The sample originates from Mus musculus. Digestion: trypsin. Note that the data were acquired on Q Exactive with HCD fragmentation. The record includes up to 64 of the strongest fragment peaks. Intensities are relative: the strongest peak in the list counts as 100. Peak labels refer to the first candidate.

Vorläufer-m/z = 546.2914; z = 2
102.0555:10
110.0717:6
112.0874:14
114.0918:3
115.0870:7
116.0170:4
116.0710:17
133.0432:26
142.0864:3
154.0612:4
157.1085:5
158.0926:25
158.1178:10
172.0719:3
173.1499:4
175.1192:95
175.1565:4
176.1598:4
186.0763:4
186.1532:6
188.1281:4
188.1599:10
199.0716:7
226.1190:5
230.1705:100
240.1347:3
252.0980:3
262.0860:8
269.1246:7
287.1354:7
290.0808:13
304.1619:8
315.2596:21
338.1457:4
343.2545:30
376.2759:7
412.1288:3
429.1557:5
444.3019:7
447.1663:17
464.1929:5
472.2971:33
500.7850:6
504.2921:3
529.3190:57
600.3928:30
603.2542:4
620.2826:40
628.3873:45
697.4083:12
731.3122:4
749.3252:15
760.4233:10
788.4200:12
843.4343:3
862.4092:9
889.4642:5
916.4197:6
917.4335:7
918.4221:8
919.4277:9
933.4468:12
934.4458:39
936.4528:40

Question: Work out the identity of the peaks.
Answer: 175.1192: y1+; 304.1619: y2+; 464.1929: y3+; 620.2826: y5+; 749.3252: y6+; 343.2545: b1+; 472.2971: b2+; 529.3190: b3+; 628.3873: b4+; 788.4200: b5+; 157.1085: y1-H2O+; 158.0926: y1-NH3+; 287.1354: y2-NH3+; 447.1663: y3-NH3+; 603.2542: y5-NH3+; 731.3122: y6-H2O+; 315.2596: a1+; 444.3019: a2+; 600.3928: a4+; 760.4233: a5+; 262.0860: int C[+57.0215]E-CO; 290.0808: int C[+57.0215]E; 102.0555: imm(E); 112.0874: imm(R-NH3); 133.0432: imm(C(cam)); 230.1705: intact tag

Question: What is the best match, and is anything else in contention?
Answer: [+229.1629]-LEGVC[+57.0215]ER
Conf.: near certain, 99%

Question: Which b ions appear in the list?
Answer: b1, b2, b3, b4 and b5.

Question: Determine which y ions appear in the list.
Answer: y1, y2, y3, y5 and y6.

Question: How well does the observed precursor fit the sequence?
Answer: The deviation from the calculated m/z of 546.2895 is +3.5 ppm.

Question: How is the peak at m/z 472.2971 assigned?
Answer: The signal at m/z 472.2971 corresponds to b2+, namely the first 2 residues (LE), charge 1+.